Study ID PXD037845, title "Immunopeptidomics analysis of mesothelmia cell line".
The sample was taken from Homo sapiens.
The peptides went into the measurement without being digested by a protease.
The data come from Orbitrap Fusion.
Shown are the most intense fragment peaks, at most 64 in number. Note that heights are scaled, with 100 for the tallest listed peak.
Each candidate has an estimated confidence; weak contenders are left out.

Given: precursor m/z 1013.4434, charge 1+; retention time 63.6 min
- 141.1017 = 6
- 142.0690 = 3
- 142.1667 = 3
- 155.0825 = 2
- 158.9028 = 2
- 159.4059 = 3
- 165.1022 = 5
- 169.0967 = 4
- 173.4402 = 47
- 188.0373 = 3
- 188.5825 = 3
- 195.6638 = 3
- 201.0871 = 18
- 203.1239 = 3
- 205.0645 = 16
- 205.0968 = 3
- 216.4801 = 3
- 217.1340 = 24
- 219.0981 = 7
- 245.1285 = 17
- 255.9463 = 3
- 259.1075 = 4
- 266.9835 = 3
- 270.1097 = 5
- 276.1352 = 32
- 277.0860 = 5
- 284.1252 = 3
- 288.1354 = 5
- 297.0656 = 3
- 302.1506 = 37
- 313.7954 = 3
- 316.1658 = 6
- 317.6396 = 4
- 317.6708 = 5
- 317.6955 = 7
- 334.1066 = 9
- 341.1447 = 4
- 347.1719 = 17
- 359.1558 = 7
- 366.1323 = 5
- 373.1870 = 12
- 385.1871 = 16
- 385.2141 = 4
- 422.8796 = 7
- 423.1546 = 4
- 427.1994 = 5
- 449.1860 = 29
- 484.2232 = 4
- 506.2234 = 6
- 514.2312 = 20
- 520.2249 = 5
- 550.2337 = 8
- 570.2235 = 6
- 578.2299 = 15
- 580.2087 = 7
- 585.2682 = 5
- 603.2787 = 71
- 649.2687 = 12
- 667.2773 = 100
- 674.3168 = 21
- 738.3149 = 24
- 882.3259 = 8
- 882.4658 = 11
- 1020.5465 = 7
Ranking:
1. FQAPFGM(ox)EA [0.99]
Formula: C46H64N10O14S
Mass error: +3.7 ppm
Share of listed intensity explained: 59%
Bond coverage: 6 of 8
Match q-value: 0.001
From protein: Methylsterol monooxygenase 1 (MSMO1, Q15800)
Residues: 176-184
Species: Homo sapiens
Residues the ladder does not order: F1-Q2, E8-A9
Peaks accounted for:
- 141.1017 = 6 ?
- 142.0690 = 3 ?
- 142.1667 = 3 ?
- 155.0825 = 2 ?
- 158.9028 = 2 ?
- 159.4059 = 3 ?
- 165.1022 = 5 ?
- 169.0967 = 4 ?
- 173.4402 = 47 ?
- 188.0373 = 3 ?
- 188.5825 = 3 ?
- 195.6638 = 3 ?
- 201.0871 = 18 y2-H2O
- 203.1239 = 3 ?
- 205.0645 = 16 ?
- 205.0968 = 3 ?
- 216.4801 = 3 ?
- 217.1340 = 24 ?
- 219.0981 = 7 y2
- 245.1285 = 17 ?
- 255.9463 = 3 ?
- 259.1075 = 4 ?
- 266.9835 = 3 ?
- 270.1097 = 5 ?
- 276.1352 = 32 b2
- 277.0860 = 5 ?
- 284.1252 = 3 ?
- 288.1354 = 5 ?
- 297.0656 = 3 ?
- 302.1506 = 37 int. PFG
- 313.7954 = 3 ?
- 316.1658 = 6 int. APF
- 317.6396 = 4 ?
- 317.6708 = 5 ?
- 317.6955 = 7 ?
- 334.1066 = 9 int. GM(ox)E
- 341.1447 = 4 ?
- 347.1719 = 17 b3
- 359.1558 = 7 y4-CH4SO
- 366.1323 = 5 y3
- 373.1870 = 12 int. APFG
- 385.1871 = 16 ?
- 385.2141 = 4 ?
- 422.8796 = 7 ?
- 423.1546 = 4 y4
- 427.1994 = 5 b4-NH3
- 449.1860 = 29 int. PFGM(ox)
- 484.2232 = 4 ?
- 506.2234 = 6 y5-CH4SO
- 514.2312 = 20 ?
- 520.2249 = 5 ?
- 550.2337 = 8 ?
- 570.2235 = 6 y5
- 578.2299 = 15 int. PFGM(ox)E
- 580.2087 = 7 ?
- 585.2682 = 5 ?
- 603.2787 = 71 y6-CH4SO
- 649.2687 = 12 y6-H2O
- 667.2773 = 100 y6
- 674.3168 = 21 y7-CH4SO
- 738.3149 = 24 y7
- 882.3259 = 8 ?
- 882.4658 = 11 ?
- 1020.5465 = 7 ?